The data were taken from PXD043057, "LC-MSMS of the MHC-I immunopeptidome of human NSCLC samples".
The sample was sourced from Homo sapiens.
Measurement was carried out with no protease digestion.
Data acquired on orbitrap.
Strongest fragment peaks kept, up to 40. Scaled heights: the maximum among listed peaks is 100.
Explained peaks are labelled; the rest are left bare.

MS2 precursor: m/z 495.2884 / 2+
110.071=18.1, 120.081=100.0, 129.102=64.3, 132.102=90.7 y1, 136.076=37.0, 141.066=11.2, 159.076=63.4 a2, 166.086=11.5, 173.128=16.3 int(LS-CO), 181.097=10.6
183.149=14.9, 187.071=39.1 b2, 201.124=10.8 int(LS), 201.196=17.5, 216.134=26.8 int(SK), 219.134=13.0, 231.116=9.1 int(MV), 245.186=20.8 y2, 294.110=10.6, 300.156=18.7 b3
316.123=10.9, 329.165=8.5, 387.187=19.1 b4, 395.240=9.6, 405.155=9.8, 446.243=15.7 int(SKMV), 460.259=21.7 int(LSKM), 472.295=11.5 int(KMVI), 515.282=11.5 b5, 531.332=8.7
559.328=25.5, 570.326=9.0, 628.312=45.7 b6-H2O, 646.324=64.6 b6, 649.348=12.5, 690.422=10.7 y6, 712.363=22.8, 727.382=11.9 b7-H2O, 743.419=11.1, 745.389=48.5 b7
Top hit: DALSKMVII
Estimated confidence: 99%
Runners-up: none close
Modifications: none | Calculated monoisotopic mass: 988.5627 Da | Matched intensity: 56% | Bond coverage: 7 of 8 | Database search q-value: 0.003 | From protein: SRR1-like protein (SRRD, Q9UH36) | Position in protein: 237-245 | Neutral mass: 988.562 Da | Order taken from the database: D1-A2